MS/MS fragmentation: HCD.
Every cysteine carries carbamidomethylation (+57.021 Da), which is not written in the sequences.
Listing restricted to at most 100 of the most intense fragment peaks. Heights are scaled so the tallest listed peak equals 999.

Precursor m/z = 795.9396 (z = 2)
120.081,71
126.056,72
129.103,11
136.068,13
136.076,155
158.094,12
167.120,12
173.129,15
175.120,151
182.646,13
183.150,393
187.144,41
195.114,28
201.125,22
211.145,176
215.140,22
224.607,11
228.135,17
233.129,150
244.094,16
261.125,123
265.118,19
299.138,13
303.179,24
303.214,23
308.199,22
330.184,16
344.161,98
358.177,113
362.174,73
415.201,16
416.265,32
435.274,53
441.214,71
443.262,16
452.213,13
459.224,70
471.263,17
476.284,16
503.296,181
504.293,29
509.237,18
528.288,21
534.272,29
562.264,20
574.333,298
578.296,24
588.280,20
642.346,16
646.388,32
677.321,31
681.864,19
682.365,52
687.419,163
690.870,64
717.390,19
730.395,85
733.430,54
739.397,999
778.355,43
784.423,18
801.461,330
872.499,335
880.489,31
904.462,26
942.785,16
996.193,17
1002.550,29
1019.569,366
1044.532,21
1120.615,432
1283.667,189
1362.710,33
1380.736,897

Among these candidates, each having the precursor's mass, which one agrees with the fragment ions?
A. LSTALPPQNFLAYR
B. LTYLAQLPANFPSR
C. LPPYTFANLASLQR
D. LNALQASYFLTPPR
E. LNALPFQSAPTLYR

C, namely LPPYTFANLASLQR.

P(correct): 0.99
Matched peaks:
imm(F): 120.081
imm(Y): 136.076
y1-17: 158.094
int(PP-28): 167.120
int(SL-28): 173.129
y1: 175.120
a2: 183.150
int(PP): 195.114
int(SL): 201.125
b2: 211.145
int(NL): 228.135
int(PY-28): 233.129
int(PY): 261.125
int(YT): 265.118
y2: 303.179
b3: 308.199
int(PYT-18): 344.161
int(PPY): 358.177
int(PYT): 362.174
y3: 416.265
int(PPYT): 459.224
b4: 471.263
y4: 503.296
y5: 574.333
y11^2+: 642.346
y12-18^2+: 681.864
y6: 687.419
y12^2+: 690.870
y13-18^2+: 730.395
y13^2+: 739.397
y7: 801.461
y8: 872.499
b8: 904.462
y9-17: 1002.550
y9: 1019.569
y10: 1120.615
y12: 1380.736